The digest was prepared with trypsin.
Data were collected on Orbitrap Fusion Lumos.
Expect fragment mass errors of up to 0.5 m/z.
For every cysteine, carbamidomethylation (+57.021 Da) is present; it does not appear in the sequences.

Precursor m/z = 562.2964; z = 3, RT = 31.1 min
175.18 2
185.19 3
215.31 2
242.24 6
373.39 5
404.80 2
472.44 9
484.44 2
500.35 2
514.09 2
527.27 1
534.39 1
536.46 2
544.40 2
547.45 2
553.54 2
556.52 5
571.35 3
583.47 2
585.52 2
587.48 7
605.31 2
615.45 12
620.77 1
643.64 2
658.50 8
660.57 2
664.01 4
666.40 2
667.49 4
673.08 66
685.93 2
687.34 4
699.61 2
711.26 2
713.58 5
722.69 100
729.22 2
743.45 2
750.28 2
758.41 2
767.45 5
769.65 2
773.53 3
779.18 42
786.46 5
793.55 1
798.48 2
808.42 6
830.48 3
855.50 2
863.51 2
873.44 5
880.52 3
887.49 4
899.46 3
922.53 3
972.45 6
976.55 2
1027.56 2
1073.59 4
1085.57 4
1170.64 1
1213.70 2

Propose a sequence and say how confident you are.
GALVDRWGGDADVVVR (confidence 99%)

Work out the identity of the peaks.
y3 +VVR 373.39 | y4 +V 472.44 | y5 +D 587.48 | y6 +A 658.50 | y7 +D 773.53 | y8 +G 830.48 | y9 +G 887.49 | y10 +W 1073.59 | y11++ +R 615.45 | y12++ +D 673.08 | y13++ +V 722.69 | y14++ +L 779.18 | b3 +GAL 242.24 | b8 855.50 | b10 +GD 1027.56 | b12 +AD 1213.70 | y12-H2O++ 664.01 | y13-H2O++ 713.58

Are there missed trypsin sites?
1 missed, following R6.

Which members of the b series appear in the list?
b3, b8, b10 and b12.

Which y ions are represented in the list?
y3, y4, y5, y6, y7, y8, y9, y10, y11, y12, y13 and y14.